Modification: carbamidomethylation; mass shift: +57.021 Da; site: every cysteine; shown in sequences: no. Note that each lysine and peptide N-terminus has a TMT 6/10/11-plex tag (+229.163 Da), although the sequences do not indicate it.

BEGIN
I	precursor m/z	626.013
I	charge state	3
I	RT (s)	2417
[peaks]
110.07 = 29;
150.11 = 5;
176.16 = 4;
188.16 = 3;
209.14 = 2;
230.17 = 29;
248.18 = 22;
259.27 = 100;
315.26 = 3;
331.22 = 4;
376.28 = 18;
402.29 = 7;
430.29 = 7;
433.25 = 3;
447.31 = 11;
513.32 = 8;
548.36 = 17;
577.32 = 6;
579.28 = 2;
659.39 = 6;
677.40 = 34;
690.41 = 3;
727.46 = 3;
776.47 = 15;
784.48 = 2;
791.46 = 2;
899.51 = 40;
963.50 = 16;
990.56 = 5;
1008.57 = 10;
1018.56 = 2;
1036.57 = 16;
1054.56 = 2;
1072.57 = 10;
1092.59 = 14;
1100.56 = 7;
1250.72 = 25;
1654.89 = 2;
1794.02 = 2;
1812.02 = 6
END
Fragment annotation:
376.28	y1
447.31	y2
548.36	y3
677.40	y4
776.47	y5
331.22	b1
430.29	b2
577.32	b3
690.41	b4
791.46	b5
963.50	b7
1100.56	b8
659.39	y4-H2O
513.32	b3-CH4SO
727.46	b5-CH4SO
784.48	b6-CH4SO
899.51	b7-CH4SO
1036.57	b8-CH4SO
402.29	a2
1072.57	a8
110.07	imm. H
230.17	cleaved tag
Best candidate: TVM(ox)ITGDHVETAK
Confidence: 99%
Species: Bacillus subtilis | Observed mass: 1875.017 Da | Order taken from the database: G6-D7

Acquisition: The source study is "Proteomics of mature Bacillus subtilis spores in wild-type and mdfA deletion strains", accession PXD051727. In terms of species, the sample is from Bacillus subtilis PY79. Recorded for this sample: strain: PY79; material: mature spores; extract: high pH reversed-phase peptide fraction; fraction: 5. Digestion protease: trypsin. The peptides were measured on Orbitrap Fusion.